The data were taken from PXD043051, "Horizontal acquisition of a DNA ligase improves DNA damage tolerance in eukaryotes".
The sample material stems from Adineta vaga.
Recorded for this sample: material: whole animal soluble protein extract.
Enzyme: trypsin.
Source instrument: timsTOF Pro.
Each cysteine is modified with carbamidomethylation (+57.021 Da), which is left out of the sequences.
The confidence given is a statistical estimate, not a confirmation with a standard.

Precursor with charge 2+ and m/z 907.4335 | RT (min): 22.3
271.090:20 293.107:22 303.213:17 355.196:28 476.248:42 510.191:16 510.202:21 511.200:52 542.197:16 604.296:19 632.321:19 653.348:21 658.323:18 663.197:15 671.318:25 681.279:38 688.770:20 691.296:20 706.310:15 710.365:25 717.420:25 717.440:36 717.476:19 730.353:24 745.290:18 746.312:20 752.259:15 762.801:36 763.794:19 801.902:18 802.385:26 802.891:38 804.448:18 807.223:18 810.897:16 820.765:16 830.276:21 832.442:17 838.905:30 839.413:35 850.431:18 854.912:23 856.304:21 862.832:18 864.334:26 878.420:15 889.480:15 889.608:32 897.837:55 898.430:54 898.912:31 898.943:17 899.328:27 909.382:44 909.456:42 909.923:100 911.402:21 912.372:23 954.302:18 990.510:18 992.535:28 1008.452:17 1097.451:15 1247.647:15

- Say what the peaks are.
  {"898.43": "prec-18^2", "476.25": "y4", "839.41": "y17^2 M+1", "898.91": "prec-17^2", "838.91": "y17^2", "710.37": "y14^2", "717.42": "y6", "911.40": "b10", "990.51": "y9", "832.44": "y7", "510.19": "b5", "1097.45": "b12", "1247.65": "y12"}

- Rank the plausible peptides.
  * HGAEDGGTVSADKIDVSR (0.99)

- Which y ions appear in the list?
  y4, y6, y7, y9, y12, y14 and y17.

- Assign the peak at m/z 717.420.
  The signal at m/z 717.420 is annotated y6: the last 6 residues (KIDVSR), charge 1+.

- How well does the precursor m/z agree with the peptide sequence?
  From the calculated m/z, 907.4374, an error of -4.3 ppm follows.

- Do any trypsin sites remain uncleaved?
  1 in total, after K13.